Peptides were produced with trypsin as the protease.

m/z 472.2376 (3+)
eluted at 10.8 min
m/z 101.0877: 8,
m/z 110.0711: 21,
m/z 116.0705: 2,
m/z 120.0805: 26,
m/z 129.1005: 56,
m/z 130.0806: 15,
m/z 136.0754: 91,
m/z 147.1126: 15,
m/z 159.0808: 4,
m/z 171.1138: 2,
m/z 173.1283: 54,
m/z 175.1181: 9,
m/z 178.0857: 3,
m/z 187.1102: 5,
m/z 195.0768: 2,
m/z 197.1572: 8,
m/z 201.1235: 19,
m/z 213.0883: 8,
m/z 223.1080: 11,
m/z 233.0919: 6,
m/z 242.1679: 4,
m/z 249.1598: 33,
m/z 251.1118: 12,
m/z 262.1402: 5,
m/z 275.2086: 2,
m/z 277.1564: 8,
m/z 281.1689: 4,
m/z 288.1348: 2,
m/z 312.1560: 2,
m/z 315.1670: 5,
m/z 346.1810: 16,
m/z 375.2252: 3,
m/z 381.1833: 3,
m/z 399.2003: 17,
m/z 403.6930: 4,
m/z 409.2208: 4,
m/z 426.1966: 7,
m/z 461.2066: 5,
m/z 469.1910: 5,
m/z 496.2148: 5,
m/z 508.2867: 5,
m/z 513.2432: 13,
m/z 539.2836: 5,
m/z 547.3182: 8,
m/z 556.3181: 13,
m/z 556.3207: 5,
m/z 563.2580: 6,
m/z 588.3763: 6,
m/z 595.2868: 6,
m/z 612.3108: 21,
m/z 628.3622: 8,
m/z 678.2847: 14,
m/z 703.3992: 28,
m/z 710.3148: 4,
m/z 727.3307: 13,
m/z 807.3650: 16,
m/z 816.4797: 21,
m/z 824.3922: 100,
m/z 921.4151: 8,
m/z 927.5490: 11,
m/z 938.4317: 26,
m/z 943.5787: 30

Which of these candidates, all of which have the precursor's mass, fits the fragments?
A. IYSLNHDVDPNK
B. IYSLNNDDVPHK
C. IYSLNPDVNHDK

Select C (IYSLNPDVNHDK).

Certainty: secure, 99%
Peak annotations: 110.07 [Imm-H] | 136.08 [Imm-Y] | 147.11 [y(1)] | 173.13 [int SL-CO] | 201.12 [int SL] | 213.09 [int PD] | 249.16 [a(2)] | 262.14 [y(2)] | 277.16 [b(2)] | 312.16 [int PDV] | 315.17 [int SLN] | 346.18 [b(3)-H2O] | 381.18 [y(3)-H2O] | 399.20 [y(3)] | 403.69 [y(7)-H2O++] | 426.20 [int NPDV] | 461.21 [y(8)-NH3++] | 496.21 [y(4)-NH3] | 513.24 [y(4)] | 563.26 [int PDVNH] | 595.29 [y(5)-NH3] | 612.31 [y(5)] | 678.28 [int PDVNHD] | 710.31 [y(6)-NH3] | 727.33 [y(6)] | 807.37 [y(7)-NH3] | 824.39 [y(7)] | 921.42 [y(8)-NH3] | 938.43 [y(8)]